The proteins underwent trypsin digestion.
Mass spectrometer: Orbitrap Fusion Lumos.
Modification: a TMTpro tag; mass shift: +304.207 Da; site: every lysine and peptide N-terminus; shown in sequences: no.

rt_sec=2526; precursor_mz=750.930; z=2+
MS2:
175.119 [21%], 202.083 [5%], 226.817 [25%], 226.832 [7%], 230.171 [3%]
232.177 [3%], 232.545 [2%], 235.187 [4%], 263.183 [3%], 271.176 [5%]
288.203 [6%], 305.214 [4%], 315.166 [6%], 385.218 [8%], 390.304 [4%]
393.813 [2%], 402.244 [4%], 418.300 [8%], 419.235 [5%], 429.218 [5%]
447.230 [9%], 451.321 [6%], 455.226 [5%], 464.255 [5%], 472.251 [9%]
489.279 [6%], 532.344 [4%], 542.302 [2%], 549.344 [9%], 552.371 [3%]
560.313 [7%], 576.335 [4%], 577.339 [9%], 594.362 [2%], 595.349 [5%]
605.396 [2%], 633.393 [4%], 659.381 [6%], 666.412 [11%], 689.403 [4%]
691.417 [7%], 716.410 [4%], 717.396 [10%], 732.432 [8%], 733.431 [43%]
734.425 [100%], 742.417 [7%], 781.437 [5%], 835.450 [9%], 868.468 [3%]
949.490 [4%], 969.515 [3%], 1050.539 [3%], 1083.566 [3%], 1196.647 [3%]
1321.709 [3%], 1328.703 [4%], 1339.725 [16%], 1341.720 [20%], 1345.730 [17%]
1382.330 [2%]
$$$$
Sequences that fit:
1. LNTSN[+0.9840]NTK, secure, 99%
Chemical formula: C51[13C]14H111N13[15N]4O22
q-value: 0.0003
Measured neutral mass: 1499.845 Da
Residues the ladder does not order: none
Peak labels: 305.214 [intact tag] | 390.304 [a1] | 418.300 [b1] | 451.321 [y1] | 532.344 [b2] | 552.371 [y2] | 605.396 [a3] | 633.393 [b3] | 666.412 [y3] | 742.417 [p-17^2+] | 781.437 [y4] | 835.450 [b5] | 868.468 [y5] | 949.490 [b6] | 969.515 [y6] | 1050.539 [b7] | 1083.566 [y7]